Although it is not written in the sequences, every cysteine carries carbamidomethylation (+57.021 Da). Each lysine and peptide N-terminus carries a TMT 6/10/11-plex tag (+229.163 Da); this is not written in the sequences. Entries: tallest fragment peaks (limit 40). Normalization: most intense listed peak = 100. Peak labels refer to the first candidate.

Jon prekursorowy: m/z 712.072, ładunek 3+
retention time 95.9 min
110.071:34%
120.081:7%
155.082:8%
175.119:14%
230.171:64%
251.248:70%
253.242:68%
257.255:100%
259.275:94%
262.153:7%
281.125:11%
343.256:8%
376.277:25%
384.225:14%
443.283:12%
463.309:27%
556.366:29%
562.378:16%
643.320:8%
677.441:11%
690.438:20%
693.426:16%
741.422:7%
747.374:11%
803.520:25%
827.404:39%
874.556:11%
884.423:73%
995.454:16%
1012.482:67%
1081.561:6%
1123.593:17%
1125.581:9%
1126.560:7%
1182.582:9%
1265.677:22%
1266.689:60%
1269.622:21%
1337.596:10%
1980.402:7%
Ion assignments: 110.071 = imm. H | 230.171 = tag ion | 376.277 = y1 | 443.283 = b2 | 463.309 = y2 | 556.366 = b3 | 562.378 = y3 | 690.438 = y4 | 693.426 = b4 | 803.520 = y5 | 874.556 = y6 | 1123.593 = b8
Top candidate: NVLHTVDDHAIQVSK (confidence 99%)
Mods: only the fixed ones
Calculated mass: 2133.1948 Da
Bonds covered: 10 of 14
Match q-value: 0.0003
Protein: Transglutaminase-like domain-containing protein (MGAL_10B086807, A0A8B6H439)
Taxon: Mytilus galloprovincialis
Neutral mass: 2133.194 Da
Order not shown by the fragments: N1-V2, T5-D8

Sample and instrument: Source species: Mytilus galloprovincialis. Conditions of this sample: run type: fraction series; material: gills; mixed conditions: control, solvent control (acetone) and TDCPP 10 µg/L at 7 and 28 days; extract: high pH reversed-phase peptide fraction; fraction: fraction 4. Protease: trypsin. Analysis was carried out on LTQ Orbitrap Elite.